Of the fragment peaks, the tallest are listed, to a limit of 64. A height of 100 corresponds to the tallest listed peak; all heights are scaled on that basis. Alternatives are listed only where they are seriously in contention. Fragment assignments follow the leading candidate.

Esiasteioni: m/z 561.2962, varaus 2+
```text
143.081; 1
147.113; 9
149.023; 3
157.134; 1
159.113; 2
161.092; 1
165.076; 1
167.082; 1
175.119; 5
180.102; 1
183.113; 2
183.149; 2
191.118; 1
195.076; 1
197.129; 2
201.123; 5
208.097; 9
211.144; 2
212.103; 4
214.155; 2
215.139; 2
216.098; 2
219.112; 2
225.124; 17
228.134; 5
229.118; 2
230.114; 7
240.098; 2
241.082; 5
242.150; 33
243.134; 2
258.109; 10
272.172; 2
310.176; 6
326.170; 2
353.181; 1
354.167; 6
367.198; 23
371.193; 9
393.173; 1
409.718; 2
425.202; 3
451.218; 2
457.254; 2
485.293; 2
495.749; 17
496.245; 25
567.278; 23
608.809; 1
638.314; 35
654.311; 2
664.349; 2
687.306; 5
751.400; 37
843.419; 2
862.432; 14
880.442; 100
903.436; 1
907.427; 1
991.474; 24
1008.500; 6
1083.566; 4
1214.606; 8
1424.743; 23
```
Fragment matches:
m/z 143.081: internal AA
m/z 147.113: y1
m/z 214.155: a2
m/z 215.139: internal EL-CO
m/z 225.124: b2-NH3
m/z 230.114: internal QE-CO
m/z 240.098: internal QE-H2O
m/z 242.150: b2
m/z 243.134: internal EL
m/z 258.109: internal QE
m/z 310.176: y2
m/z 353.181: b3-H2O
m/z 354.167: b3-NH3
m/z 367.198: y3
m/z 371.193: b3
m/z 495.749: y9-H2O 2+
m/z 496.245: y4
m/z 567.278: y5
m/z 638.314: y6
m/z 751.400: y7
m/z 862.432: y8-H2O
m/z 880.442: y8
m/z 991.474: y9-NH3
m/z 1008.500: y9
Hits:
- LQELAAEGYK (99%)
Mods: none
Error: +1.3 ppm
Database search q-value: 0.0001
Protein match: Bifunctional polynucleotide phosphatase/kinase (Pnkp, Q9JLV6)
Location: 202-211
Species: Mus musculus
Precursor neutral mass: 1120.578 Da
Order not fixed by the main ion series: none

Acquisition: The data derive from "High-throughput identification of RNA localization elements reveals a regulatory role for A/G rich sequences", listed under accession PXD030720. The sample was obtained from Mus musculus. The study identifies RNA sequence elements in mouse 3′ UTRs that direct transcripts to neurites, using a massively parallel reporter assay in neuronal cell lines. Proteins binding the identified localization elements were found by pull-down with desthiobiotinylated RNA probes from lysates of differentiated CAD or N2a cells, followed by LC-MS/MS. Sample details: material: RNA pull-down eluate from differentiated neuronal cell lysate; extract: desthiobiotinylated RNA affinity purification. Peptides were generated by digestion with trypsin. MS used: Q Exactive HF. Charge deconvolution was applied to those fragments whose charge was readable.